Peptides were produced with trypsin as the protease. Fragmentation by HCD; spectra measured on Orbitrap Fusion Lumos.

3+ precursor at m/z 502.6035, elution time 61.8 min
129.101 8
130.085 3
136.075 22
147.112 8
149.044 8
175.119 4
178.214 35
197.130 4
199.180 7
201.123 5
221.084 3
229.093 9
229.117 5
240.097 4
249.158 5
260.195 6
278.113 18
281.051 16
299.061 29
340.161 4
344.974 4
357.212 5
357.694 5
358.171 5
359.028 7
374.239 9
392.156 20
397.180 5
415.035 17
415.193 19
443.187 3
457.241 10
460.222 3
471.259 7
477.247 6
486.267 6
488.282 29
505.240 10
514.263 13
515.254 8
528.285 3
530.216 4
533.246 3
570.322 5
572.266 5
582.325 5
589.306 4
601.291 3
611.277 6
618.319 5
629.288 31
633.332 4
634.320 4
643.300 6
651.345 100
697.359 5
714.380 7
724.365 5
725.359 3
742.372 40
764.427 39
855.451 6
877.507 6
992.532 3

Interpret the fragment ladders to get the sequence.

The precursor sits at m/z 502.6035 with charge 3+, so the neutral mass is 1504.789 Da.

y series, C-terminal end first, starting from the mass of water plus a proton (19.018):
y1 147.112: +128.094 = K
y2 260.195: +113.083 = L/I
y3 374.239: +114.044 = N
y4 488.282: +114.043 = N
y5 651.345: +163.063 = Y
y6 764.427: +113.082 = L/I
y7 877.507: +113.080 = L/I
y8 992.532: +115.025 = D
What remains between the final y ion and the whole peptide (MH+)? 513.26 = a gap that this step does not resolve

Stepping through the b ions from the N-terminus, beginning from a proton (1.007):
b(n) 415.193: +414.186 = a gap that this step does not resolve
b(n) 514.263: +99.070 = V
b(n) 629.288: +115.025 = D
b(n) 742.372: +113.084 = L/I
b(n) 855.451: +113.079 = L/I

What the steps support is [414.186 Da]VDLLYNNLK; they leave the rest open. Any L could be I.

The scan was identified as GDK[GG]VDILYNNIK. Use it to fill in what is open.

GDK[GG] weighs 414.186, for the gap of 414.186.
The peptide's calculated mass is 1504.789 Da.

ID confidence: almost certain
Peak assignments: 651.345 = y5, 742.372 = b6, 764.427 = y6, 629.288 = b5, 488.282 = y4, 136.075 = immonium Y, 392.156 = int YNN, 415.193 = b3, 278.113 = int YN, 514.263 = b4, 457.241 = int DK[GG]V, 505.240 = int LYNN, 374.239 = y3, 229.093 = int NN, 129.101 = y1-H2O, 147.112 = y1, 714.380 = a6, 471.259 = y4-NH3, 855.451 = b7, 486.267 = a4, 877.507 = y7, 260.195 = y2, 611.277 = b5-H2O, 358.171 = int DK[GG], 570.322 = int K[GG]VDI, 572.266 = int DK[GG]VD, 397.180 = b3-H2O, 201.123 = int DI-CO, 724.365 = b6-H2O, 229.117 = int DI, 357.212 = y3-NH3, 634.320 = y5-NH3, 992.532 = y8, 130.085 = y1-NH3, 601.291 = a5